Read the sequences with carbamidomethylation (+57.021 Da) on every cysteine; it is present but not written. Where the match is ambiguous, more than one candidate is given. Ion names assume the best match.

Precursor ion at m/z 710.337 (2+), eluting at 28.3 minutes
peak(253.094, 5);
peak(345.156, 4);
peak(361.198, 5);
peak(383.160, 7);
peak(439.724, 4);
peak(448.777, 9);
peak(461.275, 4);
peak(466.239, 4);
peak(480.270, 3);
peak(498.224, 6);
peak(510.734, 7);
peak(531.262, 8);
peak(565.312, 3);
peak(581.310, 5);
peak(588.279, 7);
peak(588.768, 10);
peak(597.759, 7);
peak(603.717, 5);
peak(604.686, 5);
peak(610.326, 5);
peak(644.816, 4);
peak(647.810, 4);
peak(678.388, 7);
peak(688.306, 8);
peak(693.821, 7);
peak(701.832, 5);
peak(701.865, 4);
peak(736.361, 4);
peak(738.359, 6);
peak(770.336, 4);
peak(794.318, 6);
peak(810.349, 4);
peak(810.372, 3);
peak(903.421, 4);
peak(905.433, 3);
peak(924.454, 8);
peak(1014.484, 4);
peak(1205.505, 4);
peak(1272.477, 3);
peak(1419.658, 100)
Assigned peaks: 810.372 y7, 588.279 y10^2, 644.816 y11^2, 738.359 b6, 905.433 y8-18, 701.832 p-17^2, 1419.658 p
Leading candidate: MIDHLQTTMSDK (fairly confident)
Modifications: none; Molecular formula: C58H98N16O21S2; Intensity explained: 42%; Observed mass: 1418.659 Da; Order taken from the database: D3-L5, T7-K12

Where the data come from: Whole fluids stacked on NuPAGE gel and in-gel trypsin digested; HPLC fractions digested in solution. nanoLC on Aurora C18 column with 120 min (fluids) or 40 min (fractions) gradient, timsTOF Pro PASEF DDA. Peptides were generated by digestion with trypsin. Which instrument? timsTOF Pro.